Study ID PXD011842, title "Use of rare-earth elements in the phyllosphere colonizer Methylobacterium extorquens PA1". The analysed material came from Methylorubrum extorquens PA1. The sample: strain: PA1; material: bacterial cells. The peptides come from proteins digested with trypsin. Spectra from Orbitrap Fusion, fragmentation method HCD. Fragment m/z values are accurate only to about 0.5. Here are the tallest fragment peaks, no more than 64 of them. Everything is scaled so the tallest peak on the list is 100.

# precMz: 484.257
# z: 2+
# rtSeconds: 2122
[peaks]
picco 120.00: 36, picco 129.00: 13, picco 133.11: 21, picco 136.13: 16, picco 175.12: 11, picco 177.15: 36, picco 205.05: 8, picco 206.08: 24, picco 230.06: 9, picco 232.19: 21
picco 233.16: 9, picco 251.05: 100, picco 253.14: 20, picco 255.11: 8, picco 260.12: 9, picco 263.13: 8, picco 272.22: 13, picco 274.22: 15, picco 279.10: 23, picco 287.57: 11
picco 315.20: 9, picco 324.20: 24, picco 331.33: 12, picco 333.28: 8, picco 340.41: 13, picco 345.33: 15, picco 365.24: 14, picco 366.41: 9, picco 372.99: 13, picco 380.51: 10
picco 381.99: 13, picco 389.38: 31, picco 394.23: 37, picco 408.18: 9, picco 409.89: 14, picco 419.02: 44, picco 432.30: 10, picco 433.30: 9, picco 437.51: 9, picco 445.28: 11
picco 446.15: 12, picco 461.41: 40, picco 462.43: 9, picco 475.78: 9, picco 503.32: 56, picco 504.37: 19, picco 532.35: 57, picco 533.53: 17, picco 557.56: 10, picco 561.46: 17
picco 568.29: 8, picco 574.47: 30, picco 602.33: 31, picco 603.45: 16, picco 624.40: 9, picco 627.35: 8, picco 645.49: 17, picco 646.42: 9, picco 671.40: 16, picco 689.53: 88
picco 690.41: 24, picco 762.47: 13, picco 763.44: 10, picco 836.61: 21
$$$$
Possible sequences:
1. MFDLTGRK - probable
Molecular formula: C42H70N12O12S; Theoretical neutral mass: 966.4957 Da; Matched intensity: 27%; From protein: 3-oxoacyl-[acyl-carrier-protein] reductase (fabG, A0A1P8QKX0); Species: Methylorubrum extorquens; Measured neutral mass: 966.499 Da; Residues whose order the peaks leave open: T5-K8
Explained peaks: 120.00 Imm-F, 345.33 y6++, 394.23 b3, 419.02 y7++, 461.41 y4, 462.43 y4 iso1, 574.47 y5, 689.53 y6, 690.41 y6 iso1, 836.61 y7